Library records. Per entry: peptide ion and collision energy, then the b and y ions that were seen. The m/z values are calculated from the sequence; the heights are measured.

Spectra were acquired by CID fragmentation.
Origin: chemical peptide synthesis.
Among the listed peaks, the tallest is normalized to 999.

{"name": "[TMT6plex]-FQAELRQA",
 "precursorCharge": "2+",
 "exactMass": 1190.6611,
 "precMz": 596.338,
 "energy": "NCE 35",
 "mzs": [218.114,374.215,377.239,487.299,505.297,551.814,576.334,616.341,687.378,705.377,815.437,818.461,974.562],
 "intensities": [10,20,100,999,120,200,120,30,70,779,120,140,10],
 "annotation": ["y2","y3","b1","y4","b2","b7 2+","b3","y5","y6","b4","y7","b5","b6"]}

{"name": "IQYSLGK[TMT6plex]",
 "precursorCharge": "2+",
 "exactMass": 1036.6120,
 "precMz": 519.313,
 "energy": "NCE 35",
 "mzs": [242.150,376.276,398.742,405.213,433.297,462.771,492.245,546.381,605.329,633.413,662.351,796.477],
 "intensities": [290,260,50,150,999,30,180,170,400,250,100,719],
 "annotation": ["b2","y1","y5 2+","b3","y2","y6 2+","b4","y3","b5","y4","b6","y5"]}

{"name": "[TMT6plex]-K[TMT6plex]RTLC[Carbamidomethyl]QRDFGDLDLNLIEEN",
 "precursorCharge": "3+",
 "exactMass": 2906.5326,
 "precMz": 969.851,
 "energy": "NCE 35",
 "mzs": [504.230,559.349,587.428,617.314,623.379,701.429,731.357,743.529,758.943,831.902,832.477,844.441,860.988,895.931,918.501,975.043,975.947,1032.557,1072.552,1089.099,1117.692,1146.120,1187.579,1202.662,1244.600,1245.750,1259.204,1323.726,1388.247,1391.669],
 "intensities": [10,20,30,10,40,80,20,10,509,40,50,60,40,30,999,10,10,769,40,30,10,170,60,170,40,60,180,90,20,20],
 "annotation": ["y4","b5 2+","b1","y5","b6 2+","b7 2+","y6","b2","b8 2+","y14 2+","b9 2+","y7","b10 2+","y15 2+","b11 2+","b12 2+","y16 2+","b13 2+","y9","b14 2+","b5","b15 2+","y10","b16 2+","y11","b6","b17 2+","b18 2+","b19 2+","y12"]}

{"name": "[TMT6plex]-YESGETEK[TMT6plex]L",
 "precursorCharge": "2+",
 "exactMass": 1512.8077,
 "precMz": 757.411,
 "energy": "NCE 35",
 "mzs": [360.229,393.234,489.360,522.276,609.308,618.402,666.330,691.864,719.450,795.372,848.493,896.420,905.514,992.546,1025.463,1121.589],
 "intensities": [10,200,380,410,270,130,999,799,360,310,60,90,210,539,360,300],
 "annotation": ["y4 2+","b1","y2","b2","b3","y3","b4","b8 2+","y4","b5","y5","b6","y6","y7","b7","y8"]}

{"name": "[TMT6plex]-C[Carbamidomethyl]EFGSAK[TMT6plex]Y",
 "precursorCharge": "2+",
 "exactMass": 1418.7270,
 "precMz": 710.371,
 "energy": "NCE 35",
 "mzs": [390.201,519.243,539.339,610.376,619.834,666.312,697.408,723.333,754.430,810.365,881.402,901.498,1030.541],
 "intensities": [190,410,160,130,999,270,100,80,320,110,120,490,280],
 "annotation": ["b1","b2","y2","y3","b7 2+","b3","y4","b4","y5","b5","b6","y6","y7"]}

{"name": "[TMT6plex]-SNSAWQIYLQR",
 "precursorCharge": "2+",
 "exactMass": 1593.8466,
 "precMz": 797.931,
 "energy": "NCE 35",
 "mzs": [303.178,317.202,416.262,431.245,518.277,579.325,589.314,639.833,692.409,775.394,820.468,903.452,1006.547,1016.536,1077.584,1164.616,1179.600,1278.659,1292.684,1420.742],
 "intensities": [60,130,100,150,290,360,719,20,210,460,290,999,460,769,290,260,450,290,240,250],
 "annotation": ["y2","b1","y3","b2","b3","y4","b4","y10 2+","y5","b5","y6","b6","y7","b7","y8","y9","b8","y10","b9","b10"]}

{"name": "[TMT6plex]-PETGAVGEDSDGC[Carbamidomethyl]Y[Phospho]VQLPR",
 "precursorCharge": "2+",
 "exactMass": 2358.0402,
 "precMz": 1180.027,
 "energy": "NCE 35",
 "mzs": [385.256,456.266,513.314,557.313,612.383,614.335,685.372,759.800,784.440,788.311,837.845,841.462,855.412,873.364,901.874,952.398,970.504,1015.443,1016.920,1072.465,1085.531,1187.491,1274.524,1287.590,1344.612,1389.550,1504.642,1518.593,1575.615,1674.683,1745.720,1747.672,1802.741,1846.740,1903.789,1974.799],
 "intensities": [10,60,30,80,10,50,150,20,170,30,40,40,30,40,30,10,140,50,40,999,579,20,360,739,30,70,30,20,90,40,20,10,40,10,30,10],
 "annotation": ["y3","b2","y4","b3","y5","b4","b5","y12 2+","b6","y13 2+","y14 2+","b7","y6","y15 2+","y16 2+","y17 2+","b8","y7","y18 2+","y8","b9","y9","y10","b11","b12","y11","b13","y12","y13","y14","y15","b14","y16","b15","y17","b16"]}

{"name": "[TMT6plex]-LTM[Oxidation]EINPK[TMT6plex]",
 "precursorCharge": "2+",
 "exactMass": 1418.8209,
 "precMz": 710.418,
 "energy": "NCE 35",
 "mzs": [343.254,376.276,444.302,473.328,539.294,587.371,591.337,700.456,720.380,829.498,833.464,947.507,976.534,1044.560,1077.581],
 "intensities": [220,160,160,999,10,340,90,330,180,150,220,539,80,20,250],
 "annotation": ["b1","y1","b2","y2","y7 2+","y3","b3","y4","b4","y5","b5","b6","y6","b7","y7"]}

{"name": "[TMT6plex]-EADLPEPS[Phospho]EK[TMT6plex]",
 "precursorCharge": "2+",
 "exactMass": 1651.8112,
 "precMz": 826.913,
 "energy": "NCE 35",
 "mzs": [359.213,376.276,430.250,449.710,498.236,505.318,545.277,554.778,612.292,647.810,658.361,672.317,755.414,769.369,884.456,898.412,995.465,1108.549,1148.507,1223.576,1277.550,1294.613],
 "intensities": [70,320,50,10,30,190,999,20,10,20,669,160,150,709,839,110,300,320,10,20,30,20],
 "annotation": ["b1","y1","b2","y5 2+","y6 2+","y2","b3","y7 2+","y8 2+","y9 2+","b4","y3","b5","y4","b6","y5","y6","y7","b8","y8","b9","y9"]}

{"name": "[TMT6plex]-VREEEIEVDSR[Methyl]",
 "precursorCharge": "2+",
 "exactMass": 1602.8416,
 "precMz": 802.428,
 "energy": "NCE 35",
 "mzs": [276.167,329.239,436.737,485.340,490.262,493.279,557.801,607.335,614.382,619.305,638.312,664.848,708.364,732.389,743.425,861.431,872.468,985.552,990.474,1114.594,1119.516,1213.663,1328.690,1415.722],
 "intensities": [609,20,20,30,60,10,30,30,40,10,20,90,70,90,110,70,90,30,30,130,40,30,999,30],
 "annotation": ["y2","b1","b5 2+","b2","y4","b6 2+","b7 2+","b8 2+","b3","y5","y10 2+","b9 2+","b10 2+","y6","b4","y7","b5","b6","y8","b7","y9","b8","b9","b10"]}

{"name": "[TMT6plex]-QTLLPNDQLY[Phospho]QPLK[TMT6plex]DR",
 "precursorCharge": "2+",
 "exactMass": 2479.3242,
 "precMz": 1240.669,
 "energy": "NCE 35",
 "mzs": [358.229,459.276,572.361,647.404,685.445,760.488,792.903,849.924,857.541,896.540,898.451,954.993,985.599,1011.567,1062.059,1096.100,1139.626,1153.614,1228.629,1252.710,1341.713,1469.771,1495.740,1584.798,1623.798,1698.841,1795.894,1833.935,1908.978],
 "intensities": [50,190,450,100,999,10,20,20,340,70,50,40,120,969,70,40,70,370,30,60,50,90,100,60,200,300,619,50,90],
 "annotation": ["b1","b2","b3","y3","b4","y4","y10 2+","y11 2+","y5","b6","y12 2+","y13 2+","y6","b7","y15 2+","b14 2+","b8","b15 2+","y7","b9","y8","y9","b10","y10","b11","y11","y12","b13","y13"]}

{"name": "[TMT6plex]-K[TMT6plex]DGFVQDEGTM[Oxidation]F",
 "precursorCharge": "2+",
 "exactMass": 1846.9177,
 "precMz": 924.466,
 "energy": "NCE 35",
 "mzs": [414.169,471.191,567.340,587.428,600.233,624.853,689.374,702.455,715.260,717.885,759.477,768.409,841.927,843.319,906.545,1005.613,1133.672,1146.477,1248.699,1377.741,1434.763],
 "intensities": [61,30,91,151,61,999,242,666,30,182,212,303,151,91,848,121,91,91,151,30,30],
 "annotation": ["y3","y4","b6 2+","b1","y5","b7 2+","b8 2+","b2","y6","b9 2+","b3","b10 2+","b11 2+","y7","b4","b5","b6","y10","b7","b8","b9"]}

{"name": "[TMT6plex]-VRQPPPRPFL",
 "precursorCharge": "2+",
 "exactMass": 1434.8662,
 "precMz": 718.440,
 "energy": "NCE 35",
 "mzs": [279.170,329.239,376.223,404.256,452.782,485.340,530.833,532.324,554.325,579.359,613.398,629.377,652.893,726.430,807.504,823.482,904.557,951.541,1060.658,1107.642],
 "intensities": [30,110,110,50,70,350,939,30,90,70,410,100,659,60,60,999,30,250,50,20],
 "annotation": ["y2","b1","y3","b5 2+","b6 2+","b2","b7 2+","y4","y9 2+","b8 2+","b3","y5","b9 2+","y6","b5","y7","b6","y8","b7","y9"]}

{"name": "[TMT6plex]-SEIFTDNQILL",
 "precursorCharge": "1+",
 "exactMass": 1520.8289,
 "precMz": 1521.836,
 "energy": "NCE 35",
 "mzs": [446.245,559.329,706.397,807.445,816.446,922.472,963.515,1036.515,1164.573,1277.657,1390.742],
 "intensities": [120,230,270,180,20,999,10,240,759,809,420],
 "annotation": ["b2","b3","b4","b5","y7","b6","y8","b7","b8","b9","b10"]}